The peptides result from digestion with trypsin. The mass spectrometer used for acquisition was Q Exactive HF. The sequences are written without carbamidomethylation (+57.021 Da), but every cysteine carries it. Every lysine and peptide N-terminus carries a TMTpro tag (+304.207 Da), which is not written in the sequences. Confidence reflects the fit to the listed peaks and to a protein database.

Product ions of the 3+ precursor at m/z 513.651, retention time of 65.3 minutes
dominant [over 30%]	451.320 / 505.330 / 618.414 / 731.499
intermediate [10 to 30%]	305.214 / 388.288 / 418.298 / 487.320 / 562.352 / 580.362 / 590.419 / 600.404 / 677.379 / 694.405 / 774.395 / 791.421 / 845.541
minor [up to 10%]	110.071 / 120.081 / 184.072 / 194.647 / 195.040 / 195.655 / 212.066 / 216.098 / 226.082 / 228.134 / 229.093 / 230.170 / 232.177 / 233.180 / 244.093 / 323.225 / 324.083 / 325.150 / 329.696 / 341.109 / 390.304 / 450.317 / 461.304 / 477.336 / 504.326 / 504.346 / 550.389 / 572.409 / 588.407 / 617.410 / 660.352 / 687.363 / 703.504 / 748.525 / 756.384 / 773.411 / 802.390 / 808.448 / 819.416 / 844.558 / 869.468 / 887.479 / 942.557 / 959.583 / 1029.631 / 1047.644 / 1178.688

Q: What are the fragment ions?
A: 451.320 y(1) +K, 580.362 y(2) +E, 694.405 y(3) +N, 808.448 y(4) +N, 418.298 b(1) +I, 505.330 b(2) +S, 618.414 b(3) +L, 731.499 b(4) +L, 845.541 b(5) +N, 959.583 b(6) +N, 562.352 y(2)-H2O, 677.379 y(3)-NH3, 791.421 y(4)-NH3, 487.320 b(2)-H2O, 600.404 b(3)-H2O, 942.557 b(6)-NH3, 390.304 a(1), 477.336 a(2), 590.419 a(3), 703.504 a(4), 216.098 int NE-CO, 226.082 int NE-H2O, 228.134 int LN, 229.093 int NN, 244.093 int NE, 305.214 intact tag

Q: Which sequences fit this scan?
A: ISLLNNEK
Confidence: 99%

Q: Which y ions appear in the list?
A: y1, y2, y3 and y4.

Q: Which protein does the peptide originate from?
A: RAB11-binding protein RELCH (Relch, A0A8I5ZRA1), residues 366 to 373.

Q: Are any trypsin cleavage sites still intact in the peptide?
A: It has none.

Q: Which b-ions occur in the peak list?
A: b1, b2, b3, b4, b5 and b6.